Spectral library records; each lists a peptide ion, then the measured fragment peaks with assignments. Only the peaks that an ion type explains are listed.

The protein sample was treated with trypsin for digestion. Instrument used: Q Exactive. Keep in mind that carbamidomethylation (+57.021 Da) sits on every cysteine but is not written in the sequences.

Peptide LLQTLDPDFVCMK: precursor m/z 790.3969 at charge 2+
185.092,7% internal DP-CO
199.180,25% a2
213.087,21% internal DP
227.176,12% b2
242.149,7% internal LQ
278.154,9% y2
328.114,8% internal DPD
355.234,4% b3
360.155,20% internal PDF
407.172,3% internal FVC
438.183,47% y3
438.272,4% b4-H2O
459.225,22% internal PDFV
537.250,15% y4
619.253,13% internal PDFVC
684.320,24% y5
799.344,5% y6
896.399,100% y7
1011.428,11% y8
Match confidence: 0.99